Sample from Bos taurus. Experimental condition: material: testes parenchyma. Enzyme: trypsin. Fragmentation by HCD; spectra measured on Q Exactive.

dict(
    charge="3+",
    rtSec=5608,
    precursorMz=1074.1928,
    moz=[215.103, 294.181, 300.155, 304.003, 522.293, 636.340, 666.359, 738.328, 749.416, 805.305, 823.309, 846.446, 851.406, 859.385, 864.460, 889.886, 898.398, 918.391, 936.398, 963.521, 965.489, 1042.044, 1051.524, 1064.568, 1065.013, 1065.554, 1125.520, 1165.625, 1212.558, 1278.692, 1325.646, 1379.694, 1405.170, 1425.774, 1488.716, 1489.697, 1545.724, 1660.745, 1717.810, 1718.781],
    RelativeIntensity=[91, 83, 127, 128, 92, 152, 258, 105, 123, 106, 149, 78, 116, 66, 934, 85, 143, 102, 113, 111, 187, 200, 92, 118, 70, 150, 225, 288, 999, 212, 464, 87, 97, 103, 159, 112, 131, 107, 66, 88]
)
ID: EGLLSM[+15.9949]ANAGSNTNGSQFFITTVPTPHLDGK
Reliability: 0.90
Formula: C139H218N38O48S | Source protein: Peptidyl-prolyl cis-trans isomerase D (PPID, P26882) | Residues whose order the peaks leave open: E1-L3, L4-F18, P24-T25, P26-K31
Peak assignments: 666.359 (y(6)+), 864.460 (y(8)+), 963.521 (y(9)+), 1064.568 (y(10)+), 1165.625 (y(11)+), 1278.692 (y(12)+), 1425.774 (y(13)+), 300.155 (b(3)+), 846.446 (y(8)-H2O+)